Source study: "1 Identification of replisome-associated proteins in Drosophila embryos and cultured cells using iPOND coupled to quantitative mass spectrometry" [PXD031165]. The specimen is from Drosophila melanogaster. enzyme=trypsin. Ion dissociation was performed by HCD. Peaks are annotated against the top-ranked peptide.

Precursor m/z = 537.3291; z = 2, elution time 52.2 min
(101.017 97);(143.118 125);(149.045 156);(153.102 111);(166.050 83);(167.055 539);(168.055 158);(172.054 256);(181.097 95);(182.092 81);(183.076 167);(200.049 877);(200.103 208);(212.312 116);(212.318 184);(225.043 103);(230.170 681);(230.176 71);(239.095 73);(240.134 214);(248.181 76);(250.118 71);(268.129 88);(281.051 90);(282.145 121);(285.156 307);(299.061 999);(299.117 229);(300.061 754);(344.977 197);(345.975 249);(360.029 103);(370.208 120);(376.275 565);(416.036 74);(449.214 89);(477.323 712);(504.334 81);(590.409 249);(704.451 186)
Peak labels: 182.092 b2-H2O | 183.076 b2-NH3 | 200.103 b2 | 230.170 cleaved tag | 282.145 b3-NH3 | 285.156 internal-VAN | 370.208 b4 | 376.275 y1 | 477.323 y2 | 590.409 y3 | 704.451 y4
Candidate: AQVANLTK(tmt)
Match confidence: 0.99
Modifications: a TMT 6/10/11-plex tag on K8
Precursor mass error: -0.7 ppm
Backbone bonds with an ion: 5 of 7
Protein's organism: Drosophila melanogaster